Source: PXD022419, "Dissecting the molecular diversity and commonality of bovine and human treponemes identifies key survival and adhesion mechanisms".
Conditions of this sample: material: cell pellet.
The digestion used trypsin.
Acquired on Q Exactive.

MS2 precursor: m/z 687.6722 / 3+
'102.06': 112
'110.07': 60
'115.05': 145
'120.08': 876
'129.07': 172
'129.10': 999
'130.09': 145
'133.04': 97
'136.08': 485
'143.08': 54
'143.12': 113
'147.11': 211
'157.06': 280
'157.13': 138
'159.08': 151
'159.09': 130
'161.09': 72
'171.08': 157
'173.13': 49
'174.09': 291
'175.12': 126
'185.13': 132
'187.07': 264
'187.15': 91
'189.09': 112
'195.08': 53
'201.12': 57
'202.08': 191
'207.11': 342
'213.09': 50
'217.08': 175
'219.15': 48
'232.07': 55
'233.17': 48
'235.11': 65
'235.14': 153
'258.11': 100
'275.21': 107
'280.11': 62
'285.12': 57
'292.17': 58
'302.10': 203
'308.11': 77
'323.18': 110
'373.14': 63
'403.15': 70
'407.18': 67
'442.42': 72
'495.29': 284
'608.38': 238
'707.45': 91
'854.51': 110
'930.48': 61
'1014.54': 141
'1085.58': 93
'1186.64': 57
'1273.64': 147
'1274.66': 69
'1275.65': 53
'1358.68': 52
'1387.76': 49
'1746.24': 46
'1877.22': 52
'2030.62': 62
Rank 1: NSTDADALSTAC(cam)FVLGYKK [very strong, 99%]
Modifications: carbamidomethylation on C12; Mass error: +3.1 ppm; Intensity explained: 55%; Backbone bonds with an ion: 11 of 18; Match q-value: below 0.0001; Order not fixed by the main ion series: N1-S2, T3-L8, G16-Y17
Annotation:
* 120.08 = immonium F
* 129.10 = y1-H2O
* 130.09 = y1-NH3
* 133.04 = immonium C(cam)
* 136.08 = immonium Y
* 147.11 = y1
* 174.09 = a2
* 202.08 = b2
* 258.11 = ADA internal
* 275.21 = y2
* 285.12 = b3-H2O
* 302.10 = DAD internal
* 373.14 = DADA internal
* 403.15 = TDAD internal
* 407.18 = C(cam)FV internal
* 495.29 = y4
* 608.38 = y5
* 707.45 = y6
* 854.51 = y7
* 930.48 = y17(2+)
* 1014.54 = y8
* 1085.58 = y9
* 1186.64 = y10
* 1273.64 = y11